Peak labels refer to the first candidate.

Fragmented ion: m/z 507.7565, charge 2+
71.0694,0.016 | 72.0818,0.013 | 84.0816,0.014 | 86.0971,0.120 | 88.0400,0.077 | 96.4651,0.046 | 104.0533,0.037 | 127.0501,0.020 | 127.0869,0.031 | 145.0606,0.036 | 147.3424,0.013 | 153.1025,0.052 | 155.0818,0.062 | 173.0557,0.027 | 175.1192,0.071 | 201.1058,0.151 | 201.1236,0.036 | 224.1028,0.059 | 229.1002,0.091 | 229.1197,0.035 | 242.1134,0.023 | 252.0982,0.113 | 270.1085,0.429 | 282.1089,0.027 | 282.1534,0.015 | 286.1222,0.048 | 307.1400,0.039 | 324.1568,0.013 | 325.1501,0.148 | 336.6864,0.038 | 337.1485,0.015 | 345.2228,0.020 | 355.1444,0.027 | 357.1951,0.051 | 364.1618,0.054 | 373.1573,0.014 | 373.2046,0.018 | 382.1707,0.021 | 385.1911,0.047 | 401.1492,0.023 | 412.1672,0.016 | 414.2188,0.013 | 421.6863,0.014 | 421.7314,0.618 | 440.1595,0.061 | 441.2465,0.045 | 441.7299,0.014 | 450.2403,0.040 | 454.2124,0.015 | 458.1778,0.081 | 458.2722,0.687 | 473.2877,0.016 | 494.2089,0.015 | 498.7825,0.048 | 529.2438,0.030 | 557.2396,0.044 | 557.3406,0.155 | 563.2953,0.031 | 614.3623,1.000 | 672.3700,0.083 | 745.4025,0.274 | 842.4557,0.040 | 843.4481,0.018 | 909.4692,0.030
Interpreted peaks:
72.0818 Imm-V
86.0971 Imm-L/I
88.0400 a1
104.0533 Imm-M
127.0869 internal GP-CO
145.0606 a2
155.0818 internal GP
173.0557 b2
175.1192 y1
201.1058 internal PM-CO
229.1002 internal PM
242.1134 a3
252.0982 b3-H2O
270.1085 b3
286.1222 internal GPM
345.2228 y3
373.1573 a4
373.2046 y7++
385.1911 internal PMGV
401.1492 b4
421.7314 y8++
440.1595 b5-H2O
441.2465 y4-NH3
441.7299 y9-NH3++
450.2403 y9++
458.2722 y4
529.2438 a6
557.2396 b6
557.3406 y5
614.3623 y6
745.4025 y7
842.4557 y8
Best hit: DGPMGVP[+15.9949]GIR - good, 90%
Molecular formula: C42H71N13O14S
Calculated mass: 1013.4964 Da
Precursor error: +2.0 ppm
Share of listed intensity explained: 80%
Backbone bonds with an ion: 8 of 9
Protein's organism: Pristionchus pacificus
Neutral mass: 1013.498 Da

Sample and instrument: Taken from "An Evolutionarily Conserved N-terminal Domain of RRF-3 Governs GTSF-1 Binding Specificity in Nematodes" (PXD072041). Species in the dataset: Caenorhabditis briggsae and Pristionchus pacificus. Sample details: material: whole animals (gravid adults); genotype: wild type; treatment: IgG control (rabbit IgG); time: adult; extract: immunoprecipitation. The digest was prepared with trypsin. Data were collected with HCD fragmentation on Q Exactive Plus.